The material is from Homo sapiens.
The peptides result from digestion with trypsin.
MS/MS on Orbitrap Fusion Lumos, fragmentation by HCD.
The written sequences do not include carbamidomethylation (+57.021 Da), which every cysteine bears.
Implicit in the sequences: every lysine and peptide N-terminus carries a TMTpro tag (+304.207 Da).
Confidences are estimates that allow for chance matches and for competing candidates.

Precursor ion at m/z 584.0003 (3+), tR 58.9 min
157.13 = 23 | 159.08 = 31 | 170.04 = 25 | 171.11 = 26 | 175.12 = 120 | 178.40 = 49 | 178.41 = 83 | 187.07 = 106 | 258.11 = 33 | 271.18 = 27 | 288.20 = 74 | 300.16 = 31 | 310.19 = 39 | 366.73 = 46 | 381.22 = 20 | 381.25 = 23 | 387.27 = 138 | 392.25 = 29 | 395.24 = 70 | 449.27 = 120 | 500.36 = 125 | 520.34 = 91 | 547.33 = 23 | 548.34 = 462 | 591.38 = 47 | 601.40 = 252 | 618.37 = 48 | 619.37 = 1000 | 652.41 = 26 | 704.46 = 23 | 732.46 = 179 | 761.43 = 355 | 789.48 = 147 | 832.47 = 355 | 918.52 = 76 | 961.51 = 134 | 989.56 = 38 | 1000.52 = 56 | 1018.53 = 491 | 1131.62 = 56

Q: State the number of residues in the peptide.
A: Its length is 14 residues.

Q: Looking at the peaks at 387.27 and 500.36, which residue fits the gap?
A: The residue mass of leucine or isoleucine (L/I) is 113.08, which matches the gap of 113.09.

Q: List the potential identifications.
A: SGVALGEACTIVLR (0.99)

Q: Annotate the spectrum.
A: 159.08 internal GE-28, 171.11 internal VA, 175.12 y1, 187.07 internal GE, 258.11 internal GEA, 271.18 y2-17, 288.20 y2, 300.16 internal LGE, 381.22 y6^2, 387.27 y3, 392.25 b1, 449.27 b2, 500.36 y4, 520.34 a3, 548.34 b3, 591.38 a4, 601.40 y5, 619.37 b4, 704.46 a5, 732.46 b5, 761.43 y6, 789.48 b6, 832.47 y7, 918.52 b7, 961.51 y8, 989.56 b8, 1000.52 y9-18, 1018.53 y9, 1131.62 y10

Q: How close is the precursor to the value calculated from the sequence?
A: Calc. m/z 583.9999, error +0.6 ppm.

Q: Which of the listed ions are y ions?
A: y1, y2, y3, y4, y5, y6, y7, y8, y9 and y10.

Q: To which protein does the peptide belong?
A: T-complex protein 1 subunit beta (CCT2, P78371), residues 363 to 376.